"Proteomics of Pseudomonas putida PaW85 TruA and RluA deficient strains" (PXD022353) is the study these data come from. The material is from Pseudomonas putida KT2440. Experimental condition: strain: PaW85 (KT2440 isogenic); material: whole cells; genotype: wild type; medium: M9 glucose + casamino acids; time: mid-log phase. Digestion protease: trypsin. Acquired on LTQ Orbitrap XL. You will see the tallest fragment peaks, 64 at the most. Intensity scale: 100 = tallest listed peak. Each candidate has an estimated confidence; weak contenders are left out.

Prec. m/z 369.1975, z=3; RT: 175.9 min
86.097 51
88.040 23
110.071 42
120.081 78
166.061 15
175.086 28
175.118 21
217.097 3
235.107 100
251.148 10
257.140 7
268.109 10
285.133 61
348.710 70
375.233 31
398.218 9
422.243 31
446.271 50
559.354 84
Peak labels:
y(1): 175.12
y(3): 375.23
y(4): 446.27
y(5): 559.35
y(6) 2+: 348.71
y(7) 2+: 422.24
a(1): 88.04
a(2): 235.11
internal HL: 251.15
internal FH-CO: 257.14
internal FH: 285.13
internal FHL: 398.22
immonium L/I: 86.10
immonium H: 110.07
immonium F: 120.08
Proposed sequence: DFFHLASLR (near certain, 99%)
PTMs: none | Elemental formula: C52H76N14O13 | Explained intensity: 92% | Cleavages seen: 6 of 8 | Protein's organism: Pseudomonas putida | Measured neutral mass: 1104.571 Da | Residues whose order the peaks leave open: D1-F2, S7-L8